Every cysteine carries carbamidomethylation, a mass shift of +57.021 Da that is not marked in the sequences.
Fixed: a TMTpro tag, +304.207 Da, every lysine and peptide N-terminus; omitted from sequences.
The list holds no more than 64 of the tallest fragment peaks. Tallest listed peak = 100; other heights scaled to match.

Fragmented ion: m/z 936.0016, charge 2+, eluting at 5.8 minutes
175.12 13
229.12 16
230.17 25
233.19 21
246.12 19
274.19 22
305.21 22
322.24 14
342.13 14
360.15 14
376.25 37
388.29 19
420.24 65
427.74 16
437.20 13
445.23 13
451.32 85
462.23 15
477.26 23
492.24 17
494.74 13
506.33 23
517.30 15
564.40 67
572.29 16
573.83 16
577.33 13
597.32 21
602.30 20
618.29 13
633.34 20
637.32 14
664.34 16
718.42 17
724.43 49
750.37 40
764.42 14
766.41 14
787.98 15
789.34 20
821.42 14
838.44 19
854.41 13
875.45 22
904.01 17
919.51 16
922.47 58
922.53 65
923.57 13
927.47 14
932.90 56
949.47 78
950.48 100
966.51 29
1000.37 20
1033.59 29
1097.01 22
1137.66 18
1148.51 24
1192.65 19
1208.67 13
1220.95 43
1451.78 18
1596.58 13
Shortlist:
#1 DGWSAQPTCIK | 99%
Formula: C70[13C]14H133N17[15N]4O24S
Bond coverage: 9 of 10
Measured neutral mass: 1869.989 Da
Residues the ladder does not order: P7-T8
Fragment annotation: 305.21 -> whole tag; 420.24 -> b1; 451.32 -> y1; 477.26 -> b2; 564.40 -> y2; 724.43 -> y3; 750.37 -> b4; 821.42 -> b5; 922.53 -> y5; 927.47 -> precursor-NH3^2+; 949.47 -> b6; 1208.67 -> y8; 1451.78 -> y10

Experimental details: The sample derives from Homo sapiens. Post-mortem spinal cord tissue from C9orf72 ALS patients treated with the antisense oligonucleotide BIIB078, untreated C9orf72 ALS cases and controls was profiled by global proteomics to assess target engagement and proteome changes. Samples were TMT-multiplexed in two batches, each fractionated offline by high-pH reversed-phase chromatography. Sample conditions: run type: fraction series; material: spinal cord tissue; extract: high-pH reversed-phase peptide fraction; fraction: 87. Digestion was done with trypsin. Spectra were recorded on Orbitrap Astral using HCD fragmentation.